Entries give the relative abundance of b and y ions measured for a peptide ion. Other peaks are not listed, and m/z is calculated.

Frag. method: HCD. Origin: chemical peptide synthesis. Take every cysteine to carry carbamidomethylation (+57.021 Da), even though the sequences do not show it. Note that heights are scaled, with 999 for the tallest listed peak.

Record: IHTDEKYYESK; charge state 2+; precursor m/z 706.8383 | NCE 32
147.1128 170 y1
234.1448 380 y2
251.1503 999 b2
352.1979 120 b3
363.1874 110 y3
526.2507 180 y4
596.2675 40 b5
633.7855 30 b10++
650.2962 519 y10++
689.3141 280 y5
724.3624 30 b6
817.4091 80 y6
887.4258 30 b7
946.4517 90 y7
1050.4891 70 b8
1061.4786 190 y8
1162.5262 649 y9
1179.5317 50 b9
1299.5852 30 y10

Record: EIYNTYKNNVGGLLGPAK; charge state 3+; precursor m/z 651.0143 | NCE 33
147.1128 90 y1
218.1499 40 y2
243.1339 170 b2
315.2027 250 y3
372.2242 529 y4
406.1973 30 b3
485.3082 210 y5
520.2402 30 b4
584.3458 90 y12++
621.2878 80 b5
655.4138 130 y7
665.8775 60 y13++
712.4352 999 y8
716.4014 80 y14++
773.4229 90 y15++
784.3512 40 b6
811.5036 100 y9
854.9545 190 y16++
912.4462 20 b7
925.5466 80 y10
1026.4891 30 b8
1039.5895 160 y11
1140.5320 60 b9
1167.6844 70 y12
1330.7478 20 y13

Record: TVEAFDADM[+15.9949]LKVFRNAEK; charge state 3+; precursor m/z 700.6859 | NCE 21
201.1234 420 b2
330.1660 100 b3
401.2031 60 b4
719.3796 60 y12++
776.8931 120 y13++
850.4272 220 y14++
885.9458 260 y15++
950.4671 999 y16++

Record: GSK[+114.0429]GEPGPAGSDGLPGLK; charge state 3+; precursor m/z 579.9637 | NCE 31
145.0608 50 b2
147.1128 80 y1
207.6392 10 y4++
260.1969 30 y2
317.2183 30 y3
335.6614 30 b6++
364.1721 50 b7++
387.1987 140 b3
393.7214 10 y8++
412.6985 150 b8++
414.2711 779 y4
444.2201 30 b4
448.2170 50 b9++
476.7278 30 b10++
506.2771 679 y11++
527.3552 40 y5
534.7878 60 y12++
573.2627 250 b5
583.3142 529 y13++
584.3766 250 y6
670.3155 90 b6
699.4036 240 y7
711.3364 20 b15++
727.3369 699 b7
786.4356 270 y8
797.4152 40 y16++
843.4570 999 y9
895.4268 60 b9
914.4942 430 y10
952.4483 20 b10
1011.5469 110 y11
1068.5684 70 y12
1165.6212 20 y13
1211.5287 10 b13

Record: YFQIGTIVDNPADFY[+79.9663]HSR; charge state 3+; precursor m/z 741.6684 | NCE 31
175.1190 140 y1
262.1510 80 y2
311.1390 340 b2
399.2099 150 y3
439.1976 619 b3
452.6711 60 y6++
536.7160 470 y8++
552.2817 70 b4
593.7375 290 y9++
642.2396 80 y4
651.2510 180 y10++
700.7852 320 y11++
757.3272 160 y12++
789.3080 400 y5
823.4349 50 b7
836.3618 480 y14++
892.9038 160 y15++
904.3349 400 y6
975.3720 300 y7
1072.4248 999 y8
1186.4678 290 y9
1301.4946 420 y10
1400.5631 90 y11

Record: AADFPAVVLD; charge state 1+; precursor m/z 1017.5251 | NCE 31
143.0815 80 b2
247.1288 110 y2
258.1085 999 b3
405.1768 599 b4
445.2657 50 y4
502.2296 430 b5
573.2667 699 b6
613.3555 619 y6
672.3351 959 b7
760.4240 60 y7
771.4036 440 b8
884.4876 90 b9

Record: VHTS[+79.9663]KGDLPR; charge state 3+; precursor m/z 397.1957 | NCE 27
136.5895 50 y2++
175.1190 110 y1
237.1346 999 b2
250.6450 20 y4++
272.1717 729 y2
279.1557 40 y5++
338.1823 120 b3
343.2032 80 y6++
385.2558 759 y3
500.2827 310 y4
545.7557 190 y9++
557.3042 759 y5
685.3992 90 y6

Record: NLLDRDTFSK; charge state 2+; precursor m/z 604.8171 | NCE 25
147.1128 410 y1
228.1343 538 b2
234.1448 640 y2
341.2183 102 b3
381.2133 77 y3
456.2453 179 b4
482.2609 845 y4
491.2536 307 y8++
547.7957 205 y9++
597.2878 51 y5
727.3734 999 b6
753.3890 410 y6
828.4210 256 b7
868.4159 410 y7
975.4894 845 b8
981.5000 871 y8
1062.5215 768 b9

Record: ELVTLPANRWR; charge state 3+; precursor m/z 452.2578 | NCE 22
243.1339 60 b2
400.2197 370 y6++
456.7617 260 y7++
507.2856 999 y8++
556.8198 470 y9++
613.3618 20 y10++

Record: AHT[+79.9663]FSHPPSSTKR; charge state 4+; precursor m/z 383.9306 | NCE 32
175.1190 360 y1
202.6344 30 y3++
209.1033 519 b2
246.1505 30 y4++
258.1486 210 y7+++
289.6665 30 y5++
303.2139 220 y2
303.8349 20 y8+++
338.1928 719 y6++
381.1420 60 b6++
386.7192 999 y7++
390.1173 30 b3
404.2616 180 y3
487.8927 30 y12+++
491.2936 240 y4
498.7647 50 y9++
521.7108 20 b9++
572.2989 40 y10++
578.3256 460 y5
624.2178 20 b5
675.3784 859 y6
761.2767 30 b6
772.4312 300 y7

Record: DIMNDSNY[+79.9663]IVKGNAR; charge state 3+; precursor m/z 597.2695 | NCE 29
175.1190 40 y1
229.1183 380 b2
246.1561 20 y2
273.1613 20 y5++
360.1588 30 b3
360.1990 20 y3
417.2205 300 y4
500.7524 40 y8++
545.3154 220 y5
557.7739 100 y9++
601.2899 410 y10++
644.3839 180 y6
658.8033 500 y11++
715.8248 959 y12++
757.4679 130 y7
772.8262 240 b13++
781.3451 999 y13++
1000.4976 50 y8
1114.5405 50 y9
1201.5725 30 y10
1316.5995 20 y11

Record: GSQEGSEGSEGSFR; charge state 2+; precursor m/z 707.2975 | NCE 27
145.0608 50 b2
175.1190 70 y1
273.1194 120 b3
322.1874 70 y2
402.1619 240 b4
409.2194 60 y3
459.1834 60 b5
466.2408 240 y4
546.2155 50 b6
571.2415 20 y11++
595.2834 140 y5
635.2708 150 y12++
675.2580 50 b7
678.7867 40 y13++
682.3155 160 y6
732.2795 20 b8
739.3369 749 y7
819.3115 10 b9
868.3795 350 y8
948.3541 20 b10
955.4116 320 y9
1012.4330 999 y10
1141.4756 509 y11
1269.5342 10 y12